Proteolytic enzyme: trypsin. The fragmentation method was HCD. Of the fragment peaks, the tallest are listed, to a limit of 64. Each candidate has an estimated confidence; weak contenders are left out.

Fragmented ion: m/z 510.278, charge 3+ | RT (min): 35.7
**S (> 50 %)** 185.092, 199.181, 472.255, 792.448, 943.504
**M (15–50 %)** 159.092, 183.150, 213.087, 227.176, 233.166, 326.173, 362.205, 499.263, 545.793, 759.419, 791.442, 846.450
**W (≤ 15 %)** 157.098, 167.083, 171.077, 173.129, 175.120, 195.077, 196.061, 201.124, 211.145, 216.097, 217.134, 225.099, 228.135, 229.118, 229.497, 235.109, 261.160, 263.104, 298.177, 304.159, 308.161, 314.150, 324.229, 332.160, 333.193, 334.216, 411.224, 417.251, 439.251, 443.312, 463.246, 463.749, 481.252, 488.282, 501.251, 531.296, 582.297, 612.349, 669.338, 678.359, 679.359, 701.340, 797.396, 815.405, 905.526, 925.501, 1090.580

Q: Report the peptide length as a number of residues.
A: The peptide has 13 residues.

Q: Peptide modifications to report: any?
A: No modification to report.

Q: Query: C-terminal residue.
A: Lysine (K)

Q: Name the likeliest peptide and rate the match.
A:
1) DPILFPSFIHSQK 0.99

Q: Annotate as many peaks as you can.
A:
362.205 y3
499.263 y4
612.349 y5
759.419 y6
846.450 y7
943.504 y8
472.255 y8++
1090.580 y9
545.793 y9++
213.087 b2
326.173 b3
481.252 y4-H2O
925.501 y8-H2O
463.246 y8-H2O++
195.077 b2-H2O
308.161 b3-H2O
185.092 a2
298.177 a3
183.150 int. PI-CO
199.181 int. IL-CO
211.145 int. PI
216.097 int. SQ
225.099 int. HS
227.176 int. IL
233.166 int. LF-CO
235.109 int. SF
261.160 int. LF
314.150 int. FPS-H2O
324.229 int. PIL
332.160 int. FPS
669.338 int. PSFIHS

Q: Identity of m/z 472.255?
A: Ion y8++ is the peak at m/z 472.255: the last 8 residues (PSFIHSQK), charge 2+.

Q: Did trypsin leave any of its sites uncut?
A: It has none.